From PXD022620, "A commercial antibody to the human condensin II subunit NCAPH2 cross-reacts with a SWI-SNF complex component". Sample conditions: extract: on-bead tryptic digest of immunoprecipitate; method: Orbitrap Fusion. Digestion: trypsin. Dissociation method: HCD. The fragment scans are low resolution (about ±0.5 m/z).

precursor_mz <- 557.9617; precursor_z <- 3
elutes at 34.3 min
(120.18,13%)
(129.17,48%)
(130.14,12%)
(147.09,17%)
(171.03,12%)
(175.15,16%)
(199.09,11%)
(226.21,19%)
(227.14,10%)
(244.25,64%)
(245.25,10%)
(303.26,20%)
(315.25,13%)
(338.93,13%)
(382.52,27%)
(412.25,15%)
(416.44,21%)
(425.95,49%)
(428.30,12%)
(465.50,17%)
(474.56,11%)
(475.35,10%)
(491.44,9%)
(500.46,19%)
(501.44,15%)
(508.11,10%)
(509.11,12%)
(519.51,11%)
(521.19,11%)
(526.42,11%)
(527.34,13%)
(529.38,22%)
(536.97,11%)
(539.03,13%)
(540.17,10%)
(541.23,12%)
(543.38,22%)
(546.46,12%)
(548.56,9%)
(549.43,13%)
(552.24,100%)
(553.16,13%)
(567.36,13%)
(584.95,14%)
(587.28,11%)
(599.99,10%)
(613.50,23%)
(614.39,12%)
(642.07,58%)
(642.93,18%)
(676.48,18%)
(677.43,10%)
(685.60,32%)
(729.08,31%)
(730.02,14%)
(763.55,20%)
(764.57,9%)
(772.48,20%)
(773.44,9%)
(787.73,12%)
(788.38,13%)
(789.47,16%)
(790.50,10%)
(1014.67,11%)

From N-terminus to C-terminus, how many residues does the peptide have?
Peptide length = 17 residues.

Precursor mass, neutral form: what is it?
1670.863 Da, calculated as (m/z − 1.00728) × 3.

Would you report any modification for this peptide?
None to report.

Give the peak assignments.
y1 +K 147.09; y2 +P 244.25; y3 +A 315.25; y4 +L 428.30; y5 +V 527.34; y7 +DF 789.47; y9 +PK 1014.67; y9++ 508.11; y11++ +GP 584.95; y12++ +G 613.50; y13++ +G 642.07; y14++ +S 685.60; y15++ +S 729.08; b3 +QSS 303.26; y1-H2O 129.17; y2-H2O 226.21; b2-NH3 199.09; b16++ or y16-H2O++ 763.55; y16++ or y7-NH3 772.48; precursor-H2O+++ 552.24; immonium F 120.18; y7 iso1 790.50

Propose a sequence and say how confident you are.
QSSSGGGPPKDFVLAPK 99%

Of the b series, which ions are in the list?
b3.

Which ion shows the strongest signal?
That peak, m/z 552.24, is precursor-H2O+++: the whole peptide after loss of water.